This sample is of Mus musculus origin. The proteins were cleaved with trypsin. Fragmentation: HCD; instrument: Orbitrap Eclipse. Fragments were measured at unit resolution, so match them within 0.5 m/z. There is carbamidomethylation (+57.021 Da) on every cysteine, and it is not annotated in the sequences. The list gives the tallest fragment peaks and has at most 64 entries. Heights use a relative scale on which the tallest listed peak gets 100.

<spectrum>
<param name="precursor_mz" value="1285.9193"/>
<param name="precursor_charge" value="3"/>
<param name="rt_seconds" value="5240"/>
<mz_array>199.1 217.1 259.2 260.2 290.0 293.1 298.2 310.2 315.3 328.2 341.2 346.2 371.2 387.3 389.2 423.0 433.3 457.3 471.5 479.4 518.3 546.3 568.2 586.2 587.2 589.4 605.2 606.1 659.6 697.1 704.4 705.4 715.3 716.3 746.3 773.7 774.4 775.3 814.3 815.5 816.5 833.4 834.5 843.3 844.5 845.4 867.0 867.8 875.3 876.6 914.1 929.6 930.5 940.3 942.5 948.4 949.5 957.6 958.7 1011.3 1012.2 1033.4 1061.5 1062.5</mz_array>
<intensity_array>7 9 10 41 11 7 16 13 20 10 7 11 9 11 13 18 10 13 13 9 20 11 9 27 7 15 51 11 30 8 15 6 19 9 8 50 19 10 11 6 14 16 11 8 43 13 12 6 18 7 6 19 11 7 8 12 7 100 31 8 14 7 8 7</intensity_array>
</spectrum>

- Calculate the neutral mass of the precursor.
  A neutral mass of 3854.736 Da follows from (m/z − 1.00728) × 3.

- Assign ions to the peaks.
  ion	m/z
y2+ +LK	260.2
y3+ +E	389.2
y4+ +E	518.3
y5+ +S	605.2
y6+ +V	704.4
y7+ +E	833.4
y8+ +D	948.4
y14++	867.0
y16++ +CE	1011.3
b3+ +RFE	433.3
b3++	217.1
b4+ +I	546.3
b6++ +IN	387.3
b7+ +A	844.5
b7++	423.0
b8+ +I	957.6
b8++	479.4
y3-H2O+	371.2
a8+	929.6
a7+ or y7-NH3+	816.5
y5+ M+1	606.1
y6+ M+1	705.4
b7+ M+1	845.4
y8+ M+1	949.5
b8+ M+1	958.7

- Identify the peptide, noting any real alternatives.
  RFEIINAIYEPTEEECEWKPDEEDEVSEELK (confidence 99%)

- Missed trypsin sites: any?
  The chain stayed uncut after R1, which makes 1.

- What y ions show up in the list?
  y2, y3, y4, y5, y6, y7, y8, y14 and y16.

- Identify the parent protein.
  Nucleosome assembly protein 1-like 1 (Nap1l1, P28656), residues 117 to 147.

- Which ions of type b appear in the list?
  b3, b4, b6, b7 and b8.